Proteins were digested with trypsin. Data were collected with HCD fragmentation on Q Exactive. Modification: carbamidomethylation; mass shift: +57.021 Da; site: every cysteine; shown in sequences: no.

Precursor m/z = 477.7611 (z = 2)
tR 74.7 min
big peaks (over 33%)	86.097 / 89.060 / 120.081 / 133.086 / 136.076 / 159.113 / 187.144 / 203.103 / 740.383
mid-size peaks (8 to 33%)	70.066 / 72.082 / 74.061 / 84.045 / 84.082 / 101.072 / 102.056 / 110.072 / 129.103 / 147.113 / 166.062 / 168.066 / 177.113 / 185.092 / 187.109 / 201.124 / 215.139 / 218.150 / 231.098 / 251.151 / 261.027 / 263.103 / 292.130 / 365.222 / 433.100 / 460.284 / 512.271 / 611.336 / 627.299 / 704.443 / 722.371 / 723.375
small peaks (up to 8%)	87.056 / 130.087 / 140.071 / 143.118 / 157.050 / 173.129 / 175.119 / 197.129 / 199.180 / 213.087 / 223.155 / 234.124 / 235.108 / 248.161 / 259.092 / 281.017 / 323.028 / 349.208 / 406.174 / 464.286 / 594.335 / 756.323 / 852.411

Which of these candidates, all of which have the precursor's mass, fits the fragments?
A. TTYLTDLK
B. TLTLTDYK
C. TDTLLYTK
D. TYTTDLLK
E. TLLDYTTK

The answer is E.

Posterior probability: 99%
Annotation:
ion	m/z
a1	74.06
immonium K-17	84.08
immonium L/I	86.10
y1-18	129.10
y1-17	130.09
immonium Y	136.08
y1	147.11
a2	187.14
b2-18	197.13
b2	215.14
y2	248.16
y3	349.21
y4	512.27
y5	627.30
y6-18	722.37
y6	740.38